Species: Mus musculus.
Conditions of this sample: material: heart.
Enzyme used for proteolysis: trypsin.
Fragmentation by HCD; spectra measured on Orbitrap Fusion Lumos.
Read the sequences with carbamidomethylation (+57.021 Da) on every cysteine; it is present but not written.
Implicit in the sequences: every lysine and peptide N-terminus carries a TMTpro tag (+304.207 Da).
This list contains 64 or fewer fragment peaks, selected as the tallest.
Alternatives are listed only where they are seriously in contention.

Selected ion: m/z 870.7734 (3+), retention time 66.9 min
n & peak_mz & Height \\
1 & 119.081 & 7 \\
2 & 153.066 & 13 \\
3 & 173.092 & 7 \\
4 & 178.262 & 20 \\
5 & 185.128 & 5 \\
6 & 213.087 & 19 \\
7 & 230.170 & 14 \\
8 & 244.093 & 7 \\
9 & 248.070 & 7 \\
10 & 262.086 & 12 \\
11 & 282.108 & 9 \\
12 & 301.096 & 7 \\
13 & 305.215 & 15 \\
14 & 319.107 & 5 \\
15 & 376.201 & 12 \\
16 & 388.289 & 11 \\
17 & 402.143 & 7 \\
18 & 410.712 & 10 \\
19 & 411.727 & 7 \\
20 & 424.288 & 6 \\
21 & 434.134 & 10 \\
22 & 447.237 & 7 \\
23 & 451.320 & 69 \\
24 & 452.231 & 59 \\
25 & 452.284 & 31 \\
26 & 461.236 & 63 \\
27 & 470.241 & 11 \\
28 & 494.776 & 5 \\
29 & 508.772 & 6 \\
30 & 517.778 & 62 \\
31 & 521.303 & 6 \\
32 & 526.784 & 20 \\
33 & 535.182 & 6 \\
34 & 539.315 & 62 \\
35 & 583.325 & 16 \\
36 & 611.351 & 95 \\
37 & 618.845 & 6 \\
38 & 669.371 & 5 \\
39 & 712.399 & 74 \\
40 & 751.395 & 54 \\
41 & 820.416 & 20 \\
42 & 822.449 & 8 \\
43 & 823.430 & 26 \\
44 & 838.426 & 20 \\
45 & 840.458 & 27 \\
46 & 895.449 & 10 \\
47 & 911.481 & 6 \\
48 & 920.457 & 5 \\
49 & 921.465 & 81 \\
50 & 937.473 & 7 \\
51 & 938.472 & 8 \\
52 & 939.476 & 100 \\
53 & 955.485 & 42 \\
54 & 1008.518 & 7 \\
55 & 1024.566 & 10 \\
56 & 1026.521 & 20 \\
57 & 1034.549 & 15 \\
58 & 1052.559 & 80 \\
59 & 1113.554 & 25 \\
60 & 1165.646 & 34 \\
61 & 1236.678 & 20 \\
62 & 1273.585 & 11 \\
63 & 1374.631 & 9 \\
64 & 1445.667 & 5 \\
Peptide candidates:
1) FSPDSTLLATCSADQTCK (prob. 0.99)
PTMs: only the fixed ones
Calculated mass: 2609.2962 Da
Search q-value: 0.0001
From protein: Target of rapamycin complex subunit LST8 (Mlst8, Q9DCJ1)
Position in protein: 228-245
Organism: Mus musculus
Measured neutral mass: 2609.298 Da
Fragment ions: 173.09 -> internal AT, 185.13 -> internal LA, 213.09 -> internal PD, 244.09 -> internal DQ, 248.07 -> internal CS, 262.09 -> internal TC, 301.10 -> internal CSA-H2O, 305.22 -> cleaved tag, 319.11 -> internal CSA, 411.73 -> y4-H2O 2+, 424.29 -> a1, 434.13 -> internal CSAD, 451.32 -> y1, 452.28 -> b1, 521.30 -> b2-H2O, 539.32 -> b2, 611.35 -> y2, 712.40 -> y3, 751.40 -> b4, 820.42 -> b5-H2O, 822.45 -> y4-H2O, 823.43 -> y4-NH3, 838.43 -> b5, 840.46 -> y4, 911.48 -> a6, 921.47 -> b6-H2O, 937.47 -> y5-H2O, 939.48 -> b6, 955.49 -> y5, 1008.52 -> y6-H2O, 1024.57 -> a7, 1026.52 -> y6, 1034.55 -> b7-H2O, 1052.56 -> b7, 1113.55 -> y7, 1165.65 -> b8, 1236.68 -> b9, 1273.59 -> y8, 1374.63 -> y9, 1445.67 -> y10